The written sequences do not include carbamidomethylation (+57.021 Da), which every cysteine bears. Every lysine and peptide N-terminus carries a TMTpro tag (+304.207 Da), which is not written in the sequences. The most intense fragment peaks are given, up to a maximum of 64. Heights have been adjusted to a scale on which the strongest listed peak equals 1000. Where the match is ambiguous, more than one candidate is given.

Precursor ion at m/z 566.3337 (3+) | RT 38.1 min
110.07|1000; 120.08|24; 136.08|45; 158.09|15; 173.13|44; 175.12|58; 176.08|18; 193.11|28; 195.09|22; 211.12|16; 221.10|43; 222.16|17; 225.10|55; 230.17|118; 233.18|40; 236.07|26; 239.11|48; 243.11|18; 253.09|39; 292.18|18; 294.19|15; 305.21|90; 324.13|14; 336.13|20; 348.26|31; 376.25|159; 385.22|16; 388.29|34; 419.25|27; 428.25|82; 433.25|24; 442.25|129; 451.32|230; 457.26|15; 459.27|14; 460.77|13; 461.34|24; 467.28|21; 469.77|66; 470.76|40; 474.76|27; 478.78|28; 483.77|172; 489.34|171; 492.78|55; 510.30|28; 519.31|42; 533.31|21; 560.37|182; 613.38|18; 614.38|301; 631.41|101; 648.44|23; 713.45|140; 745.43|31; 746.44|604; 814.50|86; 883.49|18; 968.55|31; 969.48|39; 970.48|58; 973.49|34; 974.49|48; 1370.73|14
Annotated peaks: 451.32 (y1) | 614.38 (y2) | 713.45 (y3) | 814.50 (y4) | 376.25 (b1) | 489.34 (b2) | 560.37 (b3) | 631.41 (b4) | 746.44 (b5) | 883.49 (b6) | 442.25 (b6^2+) | 492.78 (b7^2+) | 467.28 (y5-H2O^2+) | 433.25 (b6-H2O^2+) | 483.77 (b7-H2O^2+) | 533.31 (b8-H2O^2+) | 348.26 (a1) | 461.34 (a2) | 211.12 (int. HT-CO) | 221.10 (int. HT-H2O) | 225.10 (int. DH-CO) | 239.11 (int. HT) | 253.09 (int. DH) | 324.13 (int. ADH) | 110.07 (Imm-H) | 136.08 (Imm-Y) | 305.21 (intact tag)
Putative peptide: ALAADHTVYK, 99%
Modified residues: only the fixed ones; Molecular formula: C65[13C]14H127N15[15N]4O21; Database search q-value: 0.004; Protein's organism: Homo sapiens; Observed mass: 1695.979 Da

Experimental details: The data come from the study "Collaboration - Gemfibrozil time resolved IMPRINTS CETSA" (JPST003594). The sample analysed here came from Homo sapiens. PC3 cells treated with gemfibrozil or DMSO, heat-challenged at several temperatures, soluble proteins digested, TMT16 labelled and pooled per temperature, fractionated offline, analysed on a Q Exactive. Sample details: strain: PC3; fraction: 12. Proteins were cut into peptides with trypsin. Run on Q Exactive, fragmented with HCD.